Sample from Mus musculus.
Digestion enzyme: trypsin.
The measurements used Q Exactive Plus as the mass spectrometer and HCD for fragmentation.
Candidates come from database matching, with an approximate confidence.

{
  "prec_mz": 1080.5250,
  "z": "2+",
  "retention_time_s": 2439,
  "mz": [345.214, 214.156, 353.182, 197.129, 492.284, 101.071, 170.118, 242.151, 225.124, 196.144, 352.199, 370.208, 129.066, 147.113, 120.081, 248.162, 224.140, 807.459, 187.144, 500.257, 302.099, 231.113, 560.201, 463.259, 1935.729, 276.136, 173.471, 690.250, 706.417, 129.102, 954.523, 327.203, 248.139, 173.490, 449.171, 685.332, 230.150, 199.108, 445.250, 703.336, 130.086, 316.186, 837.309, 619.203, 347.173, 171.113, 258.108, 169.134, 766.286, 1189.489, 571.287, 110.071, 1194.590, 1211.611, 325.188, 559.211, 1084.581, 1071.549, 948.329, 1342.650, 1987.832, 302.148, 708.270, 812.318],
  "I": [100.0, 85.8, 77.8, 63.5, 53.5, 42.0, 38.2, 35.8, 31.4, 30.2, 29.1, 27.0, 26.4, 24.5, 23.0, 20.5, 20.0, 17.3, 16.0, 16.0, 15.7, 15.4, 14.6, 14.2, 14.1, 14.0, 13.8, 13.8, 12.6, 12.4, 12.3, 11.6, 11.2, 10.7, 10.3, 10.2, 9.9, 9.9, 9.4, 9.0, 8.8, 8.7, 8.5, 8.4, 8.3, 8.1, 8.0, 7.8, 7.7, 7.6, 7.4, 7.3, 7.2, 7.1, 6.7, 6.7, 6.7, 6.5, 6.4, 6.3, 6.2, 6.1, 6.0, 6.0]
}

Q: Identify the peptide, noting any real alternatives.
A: {"QIQFADDMQEFTK(hib)FPTK": "90%"}

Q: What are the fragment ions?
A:
101.07	a1
120.08	imm(F)
129.10	y1-H2O
130.09	y1-NH3
147.11	y1
171.11	internal-PT-CO
199.11	internal-PT
214.16	a2
224.14	b2-H2O
225.12	b2-NH3
230.15	y2-H2O
242.15	b2
248.14	internal-QF-CO
248.16	y2
258.11	internal-QE
276.14	internal-QF
302.10	internal-ADD
316.19	internal-TK(hib)
327.20	y3-H2O
345.21	y3
347.17	internal-QFA
352.20	b3-H2O
353.18	b3-NH3
370.21	b3
463.26	internal-FTK(hib)
492.28	y4
500.26	b4-NH3
571.29	b5-NH3
685.33	b6-H2O
703.34	b6
706.42	y5
807.46	y6
954.52	y7
1189.49	b10-NH3
1194.59	y9-NH3
1211.61	y9
1342.65	y10

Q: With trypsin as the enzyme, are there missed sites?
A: None present.

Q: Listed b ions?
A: b2, b3 and b6.